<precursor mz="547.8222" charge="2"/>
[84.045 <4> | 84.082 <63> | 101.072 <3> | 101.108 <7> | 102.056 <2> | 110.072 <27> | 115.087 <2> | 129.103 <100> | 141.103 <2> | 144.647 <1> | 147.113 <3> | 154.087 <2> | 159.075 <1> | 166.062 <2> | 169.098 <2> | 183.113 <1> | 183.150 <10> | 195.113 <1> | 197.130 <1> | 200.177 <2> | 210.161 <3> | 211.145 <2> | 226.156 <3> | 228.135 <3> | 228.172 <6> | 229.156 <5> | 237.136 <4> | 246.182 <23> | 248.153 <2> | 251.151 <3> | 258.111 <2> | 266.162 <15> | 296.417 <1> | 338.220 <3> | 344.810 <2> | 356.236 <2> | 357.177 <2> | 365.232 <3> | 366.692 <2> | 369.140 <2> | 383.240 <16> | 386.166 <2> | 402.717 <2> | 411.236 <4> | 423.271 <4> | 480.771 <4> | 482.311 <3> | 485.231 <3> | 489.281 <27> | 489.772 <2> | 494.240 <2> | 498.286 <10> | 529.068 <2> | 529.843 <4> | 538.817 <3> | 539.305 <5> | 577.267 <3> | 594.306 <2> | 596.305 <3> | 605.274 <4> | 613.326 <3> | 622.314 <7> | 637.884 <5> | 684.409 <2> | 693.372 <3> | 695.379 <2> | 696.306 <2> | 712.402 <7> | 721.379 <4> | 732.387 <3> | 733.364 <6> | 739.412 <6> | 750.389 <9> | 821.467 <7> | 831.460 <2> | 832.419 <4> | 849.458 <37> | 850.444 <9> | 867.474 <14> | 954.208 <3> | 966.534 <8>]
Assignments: 246.182 = y2 +KV, 383.240 = y3 +H, 482.311 = y4 +V, 739.412 = y6 +EQ, 867.474 = y7 +Q, 966.534 = y8 +V, 228.172 = b2 +KV, 356.236 = b3 +Q, 613.326 = b5 +EQ, 712.402 = b6 +V, 849.458 = b7 +H, 489.281 = b8^2 +K, 229.156 = y2-NH3, 365.232 = y3-H2O, 850.444 = y7-NH3, 210.161 = b2-H2O, 211.145 = b2-NH3, 338.220 = b3-H2O, 596.305 = b5-NH3, 695.379 = b6-NH3, 831.460 = b7-H2O, 480.771 = b8-NH3^2, 101.108 = a1, 200.177 = a2, 684.409 = a6, 821.467 = a7, 538.817 = precursor-H2O^2, 539.305 = precursor-NH3^2, 228.135 = int. VQ, 237.136 = int. VH, 258.111 = int. QE, 266.162 = int. HK, 357.177 = int. VQE, 386.166 = int. QEQ, 494.240 = int. EQVH, 84.045 = imm E-H2O, 84.082 = imm K-NH3, 101.072 = imm Q, 102.056 = imm E, 110.072 = imm H
ID: KVQEQVHKV - 99%
Mass error: +5.0 ppm; Cleavages seen: 7 of 8; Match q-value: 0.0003; Source protein: Histone-lysine N-methyltransferase, H3 lysine-36 specific (NSD1, Q96L73); Protein positions: 1300-1308

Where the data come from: The sample was prepared from Homo sapiens. Sample conditions: extract: MHC class I immunoprecipitated peptides. Prep note: protease digestion skipped. Instrument | orbitrap.